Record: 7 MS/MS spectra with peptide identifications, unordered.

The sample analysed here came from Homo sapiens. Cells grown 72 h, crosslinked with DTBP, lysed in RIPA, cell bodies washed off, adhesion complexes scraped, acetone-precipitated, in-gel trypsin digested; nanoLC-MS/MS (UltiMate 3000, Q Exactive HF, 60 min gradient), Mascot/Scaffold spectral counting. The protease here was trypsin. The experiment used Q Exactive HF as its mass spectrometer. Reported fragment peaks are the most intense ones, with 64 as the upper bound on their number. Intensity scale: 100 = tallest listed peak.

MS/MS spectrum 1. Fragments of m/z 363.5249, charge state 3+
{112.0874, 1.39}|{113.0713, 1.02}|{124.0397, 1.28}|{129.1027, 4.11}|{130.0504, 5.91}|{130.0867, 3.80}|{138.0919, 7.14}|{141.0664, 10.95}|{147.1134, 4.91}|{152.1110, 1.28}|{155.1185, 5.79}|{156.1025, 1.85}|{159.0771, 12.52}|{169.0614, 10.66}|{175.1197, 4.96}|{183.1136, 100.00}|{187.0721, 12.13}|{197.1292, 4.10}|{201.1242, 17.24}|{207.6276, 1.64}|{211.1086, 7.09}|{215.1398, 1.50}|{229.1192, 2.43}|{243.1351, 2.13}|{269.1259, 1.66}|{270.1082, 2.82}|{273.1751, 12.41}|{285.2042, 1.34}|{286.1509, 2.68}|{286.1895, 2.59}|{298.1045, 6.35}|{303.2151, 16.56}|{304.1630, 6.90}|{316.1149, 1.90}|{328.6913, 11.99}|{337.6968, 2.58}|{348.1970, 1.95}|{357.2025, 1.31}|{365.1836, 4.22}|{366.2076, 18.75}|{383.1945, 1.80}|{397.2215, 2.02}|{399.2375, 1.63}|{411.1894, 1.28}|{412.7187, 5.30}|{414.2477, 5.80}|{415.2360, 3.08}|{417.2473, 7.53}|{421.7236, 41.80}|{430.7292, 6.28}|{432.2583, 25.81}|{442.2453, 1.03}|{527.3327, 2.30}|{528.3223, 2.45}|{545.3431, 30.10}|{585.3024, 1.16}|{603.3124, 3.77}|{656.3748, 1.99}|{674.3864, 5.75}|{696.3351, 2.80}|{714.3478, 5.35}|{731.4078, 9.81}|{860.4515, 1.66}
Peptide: EVEGELERK
Match confidence: 0.99
Precursor mass error: +1.8 ppm
Identified fragments:
{112.0874, 1.39} imm. R-NH3|{113.0713, 1.02} none|{124.0397, 1.28} none|{129.1027, 4.11} y(1)-H2O|{130.0504, 5.91} none|{130.0867, 3.80} y(1)-NH3|{138.0919, 7.14} none|{141.0664, 10.95} none|{147.1134, 4.91} y(1)|{152.1110, 1.28} y(2)²⁺|{155.1185, 5.79} none|{156.1025, 1.85} none|{159.0771, 12.52} internal EG-CO|{169.0614, 10.66} internal EG-H2O|{175.1197, 4.96} none|{183.1136, 100.00} none|{187.0721, 12.13} internal EG|{197.1292, 4.10} none|{201.1242, 17.24} a(2)|{207.6276, 1.64} y(3)-H2O²⁺|{211.1086, 7.09} b(2)-H2O|{215.1398, 1.50} internal EL-CO|{229.1192, 2.43} b(2)|{243.1351, 2.13} internal EL|{269.1259, 1.66} none|{270.1082, 2.82} none|{273.1751, 12.41} y(4)²⁺|{285.2042, 1.34} y(2)-H2O|{286.1509, 2.68} internal ER|{286.1895, 2.59} y(2)-NH3|{298.1045, 6.35} internal EGE-H2O|{303.2151, 16.56} y(2)|{304.1630, 6.90} none|{316.1149, 1.90} internal EGE|{328.6913, 11.99} y(5)-H2O²⁺|{337.6968, 2.58} y(5)²⁺|{348.1970, 1.95} none|{357.2025, 1.31} y(6)-H2O²⁺|{365.1836, 4.22} none|{366.2076, 18.75} y(6)²⁺|{383.1945, 1.80} none|{397.2215, 2.02} none|{399.2375, 1.63} internal LER|{411.1894, 1.28} none|{412.7187, 5.30} none|{414.2477, 5.80} y(3)-H2O|{415.2360, 3.08} y(3)-NH3|{417.2473, 7.53} none|{421.7236, 41.80} y(7)-H2O²⁺|{430.7292, 6.28} y(7)²⁺|{432.2583, 25.81} y(3)|{442.2453, 1.03} none|{527.3327, 2.30} y(4)-H2O|{528.3223, 2.45} none|{545.3431, 30.10} y(4)|{585.3024, 1.16} none|{603.3124, 3.77} none|{656.3748, 1.99} y(5)-H2O|{674.3864, 5.75} y(5)|{696.3351, 2.80} none|{714.3478, 5.35} none|{731.4078, 9.81} y(6)|{860.4515, 1.66} y(7)

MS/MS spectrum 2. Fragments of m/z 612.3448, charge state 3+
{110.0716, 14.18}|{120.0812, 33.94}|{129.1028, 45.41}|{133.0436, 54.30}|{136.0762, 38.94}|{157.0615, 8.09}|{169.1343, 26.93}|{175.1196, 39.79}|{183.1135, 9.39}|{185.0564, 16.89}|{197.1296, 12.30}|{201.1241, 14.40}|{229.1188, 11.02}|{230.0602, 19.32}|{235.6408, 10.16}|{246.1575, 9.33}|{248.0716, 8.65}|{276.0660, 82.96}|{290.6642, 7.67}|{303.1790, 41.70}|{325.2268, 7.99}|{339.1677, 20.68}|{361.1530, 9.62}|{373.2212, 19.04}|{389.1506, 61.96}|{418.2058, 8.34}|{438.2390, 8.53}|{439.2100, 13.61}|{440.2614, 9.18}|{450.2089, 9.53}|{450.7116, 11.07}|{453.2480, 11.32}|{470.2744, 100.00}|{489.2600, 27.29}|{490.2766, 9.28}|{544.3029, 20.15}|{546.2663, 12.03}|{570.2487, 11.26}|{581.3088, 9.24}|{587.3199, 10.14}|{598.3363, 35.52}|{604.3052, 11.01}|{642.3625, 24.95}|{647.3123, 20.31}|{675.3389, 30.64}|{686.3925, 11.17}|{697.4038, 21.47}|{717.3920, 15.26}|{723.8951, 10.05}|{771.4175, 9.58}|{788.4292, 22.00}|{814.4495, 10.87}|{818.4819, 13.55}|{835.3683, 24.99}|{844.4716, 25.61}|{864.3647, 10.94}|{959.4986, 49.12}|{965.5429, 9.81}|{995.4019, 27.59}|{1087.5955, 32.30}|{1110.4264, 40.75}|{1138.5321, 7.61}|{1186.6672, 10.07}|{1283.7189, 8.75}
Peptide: RKGTDVNVFNTILTTR
Match confidence: 0.90
Precursor mass error: +3.5 ppm
Identified fragments:
{110.0716, 14.18} none|{120.0812, 33.94} imm. F|{129.1028, 45.41} none|{133.0436, 54.30} none|{136.0762, 38.94} none|{157.0615, 8.09} none|{169.1343, 26.93} none|{175.1196, 39.79} y(1)|{183.1135, 9.39} none|{185.0564, 16.89} none|{197.1296, 12.30} none|{201.1241, 14.40} none|{229.1188, 11.02} none|{230.0602, 19.32} none|{235.6408, 10.16} none|{246.1575, 9.33} none|{248.0716, 8.65} none|{276.0660, 82.96} none|{290.6642, 7.67} none|{303.1790, 41.70} none|{325.2268, 7.99} none|{339.1677, 20.68} none|{361.1530, 9.62} none|{373.2212, 19.04} none|{389.1506, 61.96} none|{418.2058, 8.34} none|{438.2390, 8.53} none|{439.2100, 13.61} none|{440.2614, 9.18} none|{450.2089, 9.53} none|{450.7116, 11.07} none|{453.2480, 11.32} none|{470.2744, 100.00} none|{489.2600, 27.29} none|{490.2766, 9.28} none|{544.3029, 20.15} none|{546.2663, 12.03} none|{570.2487, 11.26} none|{581.3088, 9.24} y(10)-NH3²⁺|{587.3199, 10.14} none|{598.3363, 35.52} none|{604.3052, 11.01} none|{642.3625, 24.95} none|{647.3123, 20.31} none|{675.3389, 30.64} none|{686.3925, 11.17} none|{697.4038, 21.47} none|{717.3920, 15.26} none|{723.8951, 10.05} none|{771.4175, 9.58} b(7)|{788.4292, 22.00} none|{814.4495, 10.87} none|{818.4819, 13.55} y(7)|{835.3683, 24.99} none|{844.4716, 25.61} none|{864.3647, 10.94} none|{959.4986, 49.12} none|{965.5429, 9.81} y(8)|{995.4019, 27.59} none|{1087.5955, 32.30} none|{1110.4264, 40.75} none|{1138.5321, 7.61} none|{1186.6672, 10.07} none|{1283.7189, 8.75} none

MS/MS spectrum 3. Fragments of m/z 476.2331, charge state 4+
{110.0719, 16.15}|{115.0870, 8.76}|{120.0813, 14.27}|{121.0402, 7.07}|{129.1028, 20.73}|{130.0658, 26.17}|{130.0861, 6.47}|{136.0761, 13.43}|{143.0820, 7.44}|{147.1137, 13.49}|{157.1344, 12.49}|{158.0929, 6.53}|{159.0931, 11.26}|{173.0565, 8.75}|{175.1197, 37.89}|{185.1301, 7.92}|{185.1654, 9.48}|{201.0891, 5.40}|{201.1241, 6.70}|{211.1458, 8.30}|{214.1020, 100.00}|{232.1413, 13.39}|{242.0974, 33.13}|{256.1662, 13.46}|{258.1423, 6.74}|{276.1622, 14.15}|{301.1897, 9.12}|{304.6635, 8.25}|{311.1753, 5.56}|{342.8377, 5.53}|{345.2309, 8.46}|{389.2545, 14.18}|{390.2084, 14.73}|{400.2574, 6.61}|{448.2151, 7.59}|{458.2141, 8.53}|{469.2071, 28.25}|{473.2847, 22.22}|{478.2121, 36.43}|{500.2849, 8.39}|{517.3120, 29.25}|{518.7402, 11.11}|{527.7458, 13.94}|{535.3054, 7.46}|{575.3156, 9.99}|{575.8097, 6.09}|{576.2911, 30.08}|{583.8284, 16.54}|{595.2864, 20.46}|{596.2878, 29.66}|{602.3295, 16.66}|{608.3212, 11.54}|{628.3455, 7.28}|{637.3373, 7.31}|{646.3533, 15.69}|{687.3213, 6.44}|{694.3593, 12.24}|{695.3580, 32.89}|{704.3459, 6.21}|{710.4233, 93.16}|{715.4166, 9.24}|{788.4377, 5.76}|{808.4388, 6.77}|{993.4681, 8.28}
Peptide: LAESHVESASNMEQLTR
Match confidence: 0.90
Precursor mass error: +4.4 ppm
Identified fragments:
{110.0719, 16.15} imm. H|{115.0870, 8.76} none|{120.0813, 14.27} none|{121.0402, 7.07} none|{129.1028, 20.73} none|{130.0658, 26.17} none|{130.0861, 6.47} none|{136.0761, 13.43} none|{143.0820, 7.44} none|{147.1137, 13.49} none|{157.1344, 12.49} a(2)|{158.0929, 6.53} y(1)-NH3|{159.0931, 11.26} none|{173.0565, 8.75} none|{175.1197, 37.89} y(1)|{185.1301, 7.92} b(2)|{185.1654, 9.48} none|{201.0891, 5.40} none|{201.1241, 6.70} none|{211.1458, 8.30} none|{214.1020, 100.00} none|{232.1413, 13.39} none|{242.0974, 33.13} none|{256.1662, 13.46} none|{258.1423, 6.74} none|{276.1622, 14.15} y(2)|{301.1897, 9.12} none|{304.6635, 8.25} none|{311.1753, 5.56} none|{342.8377, 5.53} none|{345.2309, 8.46} none|{389.2545, 14.18} y(3)|{390.2084, 14.73} none|{400.2574, 6.61} none|{448.2151, 7.59} none|{458.2141, 8.53} none|{469.2071, 28.25} none|{473.2847, 22.22} none|{478.2121, 36.43} none|{500.2849, 8.39} y(4)-NH3|{517.3120, 29.25} y(4)|{518.7402, 11.11} none|{527.7458, 13.94} none|{535.3054, 7.46} none|{575.3156, 9.99} none|{575.8097, 6.09} none|{576.2911, 30.08} none|{583.8284, 16.54} none|{595.2864, 20.46} none|{596.2878, 29.66} none|{602.3295, 16.66} none|{608.3212, 11.54} none|{628.3455, 7.28} y(5)-H2O|{637.3373, 7.31} b(6)|{646.3533, 15.69} y(5)|{687.3213, 6.44} none|{694.3593, 12.24} none|{695.3580, 32.89} none|{704.3459, 6.21} none|{710.4233, 93.16} none|{715.4166, 9.24} none|{788.4377, 5.76} none|{808.4388, 6.77} none|{993.4681, 8.28} b(10)-H2O

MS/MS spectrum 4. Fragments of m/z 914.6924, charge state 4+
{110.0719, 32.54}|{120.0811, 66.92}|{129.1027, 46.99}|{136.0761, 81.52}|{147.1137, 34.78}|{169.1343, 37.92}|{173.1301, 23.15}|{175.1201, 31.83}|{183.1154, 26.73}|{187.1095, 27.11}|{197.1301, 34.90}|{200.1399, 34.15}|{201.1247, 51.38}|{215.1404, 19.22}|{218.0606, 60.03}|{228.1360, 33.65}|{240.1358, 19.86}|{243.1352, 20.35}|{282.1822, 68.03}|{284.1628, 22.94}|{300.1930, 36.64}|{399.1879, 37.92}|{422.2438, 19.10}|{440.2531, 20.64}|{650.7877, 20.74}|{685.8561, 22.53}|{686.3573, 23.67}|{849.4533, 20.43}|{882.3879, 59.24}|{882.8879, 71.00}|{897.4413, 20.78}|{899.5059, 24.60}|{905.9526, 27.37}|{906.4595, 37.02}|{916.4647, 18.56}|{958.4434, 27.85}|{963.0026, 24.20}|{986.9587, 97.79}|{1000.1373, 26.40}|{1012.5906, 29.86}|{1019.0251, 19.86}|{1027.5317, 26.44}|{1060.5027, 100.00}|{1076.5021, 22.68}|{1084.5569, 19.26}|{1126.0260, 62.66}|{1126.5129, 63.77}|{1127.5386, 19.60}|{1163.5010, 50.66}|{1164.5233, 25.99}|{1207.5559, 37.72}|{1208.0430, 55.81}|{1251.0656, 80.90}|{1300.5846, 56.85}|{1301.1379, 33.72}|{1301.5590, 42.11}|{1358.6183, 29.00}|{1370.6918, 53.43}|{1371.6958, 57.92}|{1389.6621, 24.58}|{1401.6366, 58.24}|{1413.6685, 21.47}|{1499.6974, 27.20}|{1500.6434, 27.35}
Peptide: ISVLSASPVSDVSYMFGSSQSLLHSSNSSHQSSSR
Match confidence: 0.90
Precursor mass error: +5.1 ppm
Identified fragments:
{110.0719, 32.54} imm. H|{120.0811, 66.92} imm. F|{129.1027, 46.99} none|{136.0761, 81.52} imm. Y|{147.1137, 34.78} none|{169.1343, 37.92} internal PV-CO|{173.1301, 23.15} a(2)|{175.1201, 31.83} y(1)|{183.1154, 26.73} b(2)-H2O|{187.1095, 27.11} internal SV|{197.1301, 34.90} internal PV|{200.1399, 34.15} none|{201.1247, 51.38} b(2)|{215.1404, 19.22} none|{218.0606, 60.03} none|{228.1360, 33.65} none|{240.1358, 19.86} none|{243.1352, 20.35} none|{282.1822, 68.03} b(3)-H2O|{284.1628, 22.94} internal SPV|{300.1930, 36.64} b(3)|{399.1879, 37.92} internal PVSD|{422.2438, 19.10} none|{440.2531, 20.64} none|{650.7877, 20.74} y(12)²⁺|{685.8561, 22.53} none|{686.3573, 23.67} none|{849.4533, 20.43} none|{882.3879, 59.24} none|{882.8879, 71.00} none|{897.4413, 20.78} none|{899.5059, 24.60} none|{905.9526, 27.37} none|{906.4595, 37.02} none|{916.4647, 18.56} none|{958.4434, 27.85} y(18)²⁺|{963.0026, 24.20} none|{986.9587, 97.79} y(19)²⁺|{1000.1373, 26.40} y(28)³⁺|{1012.5906, 29.86} none|{1019.0251, 19.86} none|{1027.5317, 26.44} none|{1060.5027, 100.00} y(20)²⁺|{1076.5021, 22.68} none|{1084.5569, 19.26} none|{1126.0260, 62.66} y(21)²⁺|{1126.5129, 63.77} none|{1127.5386, 19.60} none|{1163.5010, 50.66} y(11)|{1164.5233, 25.99} none|{1207.5559, 37.72} y(22)²⁺|{1208.0430, 55.81} none|{1251.0656, 80.90} y(23)²⁺|{1300.5846, 56.85} y(12)|{1301.1379, 33.72} none|{1301.5590, 42.11} none|{1358.6183, 29.00} none|{1370.6918, 53.43} none|{1371.6958, 57.92} none|{1389.6621, 24.58} none|{1401.6366, 58.24} y(26)²⁺|{1413.6685, 21.47} y(13)|{1499.6974, 27.20} y(28)²⁺|{1500.6434, 27.35} none

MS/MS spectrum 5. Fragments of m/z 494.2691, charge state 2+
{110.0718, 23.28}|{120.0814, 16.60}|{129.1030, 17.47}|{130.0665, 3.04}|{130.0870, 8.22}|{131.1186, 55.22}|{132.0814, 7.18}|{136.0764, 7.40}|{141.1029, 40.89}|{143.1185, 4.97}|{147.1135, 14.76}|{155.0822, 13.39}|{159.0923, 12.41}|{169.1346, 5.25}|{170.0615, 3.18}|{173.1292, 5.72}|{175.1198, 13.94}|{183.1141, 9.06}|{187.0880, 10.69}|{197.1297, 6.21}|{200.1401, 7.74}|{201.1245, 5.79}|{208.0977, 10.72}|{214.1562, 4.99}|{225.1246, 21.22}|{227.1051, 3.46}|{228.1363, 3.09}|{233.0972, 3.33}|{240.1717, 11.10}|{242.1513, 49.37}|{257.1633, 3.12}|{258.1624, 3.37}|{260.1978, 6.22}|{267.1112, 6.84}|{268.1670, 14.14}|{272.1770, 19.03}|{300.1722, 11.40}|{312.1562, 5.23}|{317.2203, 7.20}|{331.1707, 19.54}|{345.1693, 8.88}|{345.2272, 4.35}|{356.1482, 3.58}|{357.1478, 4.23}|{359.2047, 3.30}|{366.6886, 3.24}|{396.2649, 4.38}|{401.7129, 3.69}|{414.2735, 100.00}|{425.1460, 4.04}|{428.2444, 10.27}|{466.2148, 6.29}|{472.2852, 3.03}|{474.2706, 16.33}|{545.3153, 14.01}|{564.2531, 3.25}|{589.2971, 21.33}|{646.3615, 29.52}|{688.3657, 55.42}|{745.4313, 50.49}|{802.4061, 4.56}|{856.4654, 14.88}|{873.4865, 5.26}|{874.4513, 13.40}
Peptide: LWVDEAVR
Match confidence: 0.99
Precursor mass error: +5.2 ppm
Identified fragments:
{110.0718, 23.28} none|{120.0814, 16.60} none|{129.1030, 17.47} none|{130.0665, 3.04} none|{130.0870, 8.22} none|{131.1186, 55.22} none|{132.0814, 7.18} none|{136.0764, 7.40} none|{141.1029, 40.89} none|{143.1185, 4.97} none|{147.1135, 14.76} none|{155.0822, 13.39} none|{159.0923, 12.41} imm. W|{169.1346, 5.25} none|{170.0615, 3.18} none|{173.1292, 5.72} none|{175.1198, 13.94} y(1)|{183.1141, 9.06} none|{187.0880, 10.69} none|{197.1297, 6.21} none|{200.1401, 7.74} none|{201.1245, 5.79} none|{208.0977, 10.72} none|{214.1562, 4.99} none|{225.1246, 21.22} none|{227.1051, 3.46} none|{228.1363, 3.09} none|{233.0972, 3.33} none|{240.1717, 11.10} none|{242.1513, 49.37} none|{257.1633, 3.12} y(2)-NH3|{258.1624, 3.37} none|{260.1978, 6.22} none|{267.1112, 6.84} none|{268.1670, 14.14} none|{272.1770, 19.03} a(2)|{300.1722, 11.40} b(2)|{312.1562, 5.23} none|{317.2203, 7.20} none|{331.1707, 19.54} none|{345.1693, 8.88} none|{345.2272, 4.35} y(3)|{356.1482, 3.58} none|{357.1478, 4.23} none|{359.2047, 3.30} none|{366.6886, 3.24} none|{396.2649, 4.38} none|{401.7129, 3.69} none|{414.2735, 100.00} none|{425.1460, 4.04} none|{428.2444, 10.27} none|{466.2148, 6.29} none|{472.2852, 3.03} none|{474.2706, 16.33} y(4)|{545.3153, 14.01} none|{564.2531, 3.25} none|{589.2971, 21.33} y(5)|{646.3615, 29.52} none|{688.3657, 55.42} y(6)|{745.4313, 50.49} none|{802.4061, 4.56} none|{856.4654, 14.88} none|{873.4865, 5.26} none|{874.4513, 13.40} y(7)

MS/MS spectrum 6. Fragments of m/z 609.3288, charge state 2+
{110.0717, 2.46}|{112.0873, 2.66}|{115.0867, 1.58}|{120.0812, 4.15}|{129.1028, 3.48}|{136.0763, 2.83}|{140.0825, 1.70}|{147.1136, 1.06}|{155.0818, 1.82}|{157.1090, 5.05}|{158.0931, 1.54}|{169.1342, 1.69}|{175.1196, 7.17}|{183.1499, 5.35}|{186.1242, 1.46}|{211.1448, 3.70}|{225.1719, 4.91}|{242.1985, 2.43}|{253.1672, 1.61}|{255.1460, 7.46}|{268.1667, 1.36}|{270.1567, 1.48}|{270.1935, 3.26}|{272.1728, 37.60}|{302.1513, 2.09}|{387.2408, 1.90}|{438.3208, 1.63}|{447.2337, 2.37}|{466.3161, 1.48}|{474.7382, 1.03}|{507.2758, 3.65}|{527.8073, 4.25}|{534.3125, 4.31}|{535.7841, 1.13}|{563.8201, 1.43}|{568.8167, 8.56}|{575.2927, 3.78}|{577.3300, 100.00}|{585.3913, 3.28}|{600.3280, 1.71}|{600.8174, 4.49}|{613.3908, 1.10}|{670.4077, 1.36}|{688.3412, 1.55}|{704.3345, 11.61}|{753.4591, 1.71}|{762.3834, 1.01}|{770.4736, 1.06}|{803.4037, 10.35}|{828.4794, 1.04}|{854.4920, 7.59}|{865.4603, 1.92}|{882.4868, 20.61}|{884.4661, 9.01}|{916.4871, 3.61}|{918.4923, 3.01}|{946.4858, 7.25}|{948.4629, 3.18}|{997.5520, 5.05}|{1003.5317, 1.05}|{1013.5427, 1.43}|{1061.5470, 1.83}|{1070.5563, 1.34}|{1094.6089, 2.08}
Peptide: RLPVFGM[Oxidation]EPR
Match confidence: 0.99
Precursor mass error: +3.6 ppm
Identified fragments:
{110.0717, 2.46} none|{112.0873, 2.66} imm. R-NH3|{115.0867, 1.58} none|{120.0812, 4.15} imm. F|{129.1028, 3.48} none|{136.0763, 2.83} none|{140.0825, 1.70} none|{147.1136, 1.06} none|{155.0818, 1.82} none|{157.1090, 5.05} y(1)-H2O|{158.0931, 1.54} y(1)-NH3|{169.1342, 1.69} none|{175.1196, 7.17} y(1)|{183.1499, 5.35} none|{186.1242, 1.46} none|{211.1448, 3.70} none|{225.1719, 4.91} none|{242.1985, 2.43} a(2)|{253.1672, 1.61} b(2)-NH3|{255.1460, 7.46} y(2)-NH3|{268.1667, 1.36} none|{270.1567, 1.48} none|{270.1935, 3.26} b(2)|{272.1728, 37.60} y(2)|{302.1513, 2.09} none|{387.2408, 1.90} none|{438.3208, 1.63} a(4)|{447.2337, 2.37} none|{466.3161, 1.48} b(4)|{474.7382, 1.03} y(8)²⁺|{507.2758, 3.65} none|{527.8073, 4.25} none|{534.3125, 4.31} none|{535.7841, 1.13} none|{563.8201, 1.43} none|{568.8167, 8.56} none|{575.2927, 3.78} none|{577.3300, 100.00} precursor-CH4SO²⁺|{585.3913, 3.28} a(5)|{600.3280, 1.71} precursor-H2O²⁺|{600.8174, 4.49} precursor-NH3²⁺|{613.3908, 1.10} b(5)|{670.4077, 1.36} b(6)|{688.3412, 1.55} y(6)-CH4SO|{704.3345, 11.61} none|{753.4591, 1.71} none|{762.3834, 1.01} none|{770.4736, 1.06} none|{803.4037, 10.35} none|{828.4794, 1.04} none|{854.4920, 7.59} none|{865.4603, 1.92} none|{882.4868, 20.61} b(8)-CH4SO|{884.4661, 9.01} y(8)-CH4SO|{916.4871, 3.61} none|{918.4923, 3.01} a(8)|{946.4858, 7.25} b(8)|{948.4629, 3.18} y(8)|{997.5520, 5.05} y(9)-CH4SO|{1003.5317, 1.05} none|{1013.5427, 1.43} none|{1061.5470, 1.83} y(9)|{1070.5563, 1.34} none|{1094.6089, 2.08} none

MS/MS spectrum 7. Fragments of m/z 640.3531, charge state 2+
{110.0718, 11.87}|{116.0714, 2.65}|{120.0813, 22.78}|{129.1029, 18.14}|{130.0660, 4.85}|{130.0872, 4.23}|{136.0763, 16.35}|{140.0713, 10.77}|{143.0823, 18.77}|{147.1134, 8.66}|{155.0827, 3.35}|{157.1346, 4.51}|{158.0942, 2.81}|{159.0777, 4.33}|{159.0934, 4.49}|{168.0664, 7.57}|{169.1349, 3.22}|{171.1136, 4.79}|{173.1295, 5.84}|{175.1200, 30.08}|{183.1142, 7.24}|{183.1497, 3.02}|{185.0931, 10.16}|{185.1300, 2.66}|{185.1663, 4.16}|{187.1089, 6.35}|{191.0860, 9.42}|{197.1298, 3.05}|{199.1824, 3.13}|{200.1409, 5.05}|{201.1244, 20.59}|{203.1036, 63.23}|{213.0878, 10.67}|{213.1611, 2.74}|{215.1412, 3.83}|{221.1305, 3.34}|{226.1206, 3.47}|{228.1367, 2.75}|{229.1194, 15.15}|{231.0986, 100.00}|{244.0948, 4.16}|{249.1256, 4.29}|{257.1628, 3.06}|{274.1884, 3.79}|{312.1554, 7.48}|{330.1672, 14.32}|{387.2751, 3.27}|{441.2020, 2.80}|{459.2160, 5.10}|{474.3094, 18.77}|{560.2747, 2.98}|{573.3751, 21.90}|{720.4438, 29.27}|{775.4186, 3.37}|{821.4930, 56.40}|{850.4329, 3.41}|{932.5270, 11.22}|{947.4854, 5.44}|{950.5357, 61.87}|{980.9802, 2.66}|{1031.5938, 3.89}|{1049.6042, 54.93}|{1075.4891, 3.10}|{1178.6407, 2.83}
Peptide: TEVETFVSLVR
Match confidence: 0.99
Precursor mass error: +7.6 ppm
Identified fragments:
{110.0718, 11.87} none|{116.0714, 2.65} none|{120.0813, 22.78} imm. F|{129.1029, 18.14} none|{130.0660, 4.85} none|{130.0872, 4.23} none|{136.0763, 16.35} none|{140.0713, 10.77} none|{143.0823, 18.77} none|{147.1134, 8.66} none|{155.0827, 3.35} none|{157.1346, 4.51} none|{158.0942, 2.81} y(1)-NH3|{159.0777, 4.33} none|{159.0934, 4.49} none|{168.0664, 7.57} none|{169.1349, 3.22} none|{171.1136, 4.79} none|{173.1295, 5.84} internal SL-CO|{175.1200, 30.08} y(1)|{183.1142, 7.24} internal SL-H2O|{183.1497, 3.02} none|{185.0931, 10.16} none|{185.1300, 2.66} none|{185.1663, 4.16} internal LV-CO|{187.1089, 6.35} internal VS|{191.0860, 9.42} none|{197.1298, 3.05} none|{199.1824, 3.13} none|{200.1409, 5.05} none|{201.1244, 20.59} internal SL|{203.1036, 63.23} a(2)|{213.0878, 10.67} b(2)-H2O|{213.1611, 2.74} internal LV|{215.1412, 3.83} none|{221.1305, 3.34} internal TF-CO|{226.1206, 3.47} none|{228.1367, 2.75} none|{229.1194, 15.15} internal EV|{231.0986, 100.00} b(2)|{244.0948, 4.16} none|{249.1256, 4.29} internal TF|{257.1628, 3.06} y(2)-NH3|{274.1884, 3.79} y(2)|{312.1554, 7.48} b(3)-H2O|{330.1672, 14.32} b(3)|{387.2751, 3.27} y(3)|{441.2020, 2.80} b(4)-H2O|{459.2160, 5.10} b(4)|{474.3094, 18.77} y(4)|{560.2747, 2.98} none|{573.3751, 21.90} y(5)|{720.4438, 29.27} y(6)|{775.4186, 3.37} none|{821.4930, 56.40} y(7)|{850.4329, 3.41} none|{932.5270, 11.22} y(8)-H2O|{947.4854, 5.44} none|{950.5357, 61.87} y(8)|{980.9802, 2.66} none|{1031.5938, 3.89} y(9)-H2O|{1049.6042, 54.93} y(9)|{1075.4891, 3.10} none|{1178.6407, 2.83} y(10)